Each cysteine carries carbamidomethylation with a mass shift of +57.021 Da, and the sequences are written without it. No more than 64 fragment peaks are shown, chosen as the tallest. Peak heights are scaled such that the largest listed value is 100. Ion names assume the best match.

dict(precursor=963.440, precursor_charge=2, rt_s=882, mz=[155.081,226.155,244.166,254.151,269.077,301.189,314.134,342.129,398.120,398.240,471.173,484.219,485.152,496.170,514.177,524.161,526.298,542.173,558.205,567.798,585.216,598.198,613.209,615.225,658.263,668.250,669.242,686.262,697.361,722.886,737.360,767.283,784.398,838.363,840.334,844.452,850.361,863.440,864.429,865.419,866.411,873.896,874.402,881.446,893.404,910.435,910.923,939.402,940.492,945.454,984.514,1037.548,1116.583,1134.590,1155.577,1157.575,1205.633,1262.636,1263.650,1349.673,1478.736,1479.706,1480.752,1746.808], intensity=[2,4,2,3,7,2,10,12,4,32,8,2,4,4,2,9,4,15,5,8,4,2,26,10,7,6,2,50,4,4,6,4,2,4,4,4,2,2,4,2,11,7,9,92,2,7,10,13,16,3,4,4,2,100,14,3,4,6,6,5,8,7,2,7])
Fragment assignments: y2 +PK = 244.166, y3 +G = 301.189, y4 +P = 398.240, y6 +GA = 526.298, y8 +GN = 697.361, y9 +S = 784.398, y10 +P = 881.446, y12 +GV = 1037.548, y13 +P = 1134.590, y13^2+ = 567.798, y14 +A = 1205.633, y15 +G = 1262.636, y16 +S = 1349.673, y17 +E = 1478.736, y2-18 = 226.155, y10-18 = 863.440, y10-17 = 864.429, y13-18 = 1116.583, int PG = 155.081, int PGV = 254.151, y15 isotope = 1263.650
Putative peptide: [+42.0106]-M[+15.9949]EEESGAPGVPSGNGAPGPK
Reliability: 0.90
Modified residues: acetylation on the N-terminus and oxidation on M1
Formula: C79H124N22O32S
Cleavages seen: 13 of 19

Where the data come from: Sample origin: Homo sapiens. Which fragmentation method? HCD.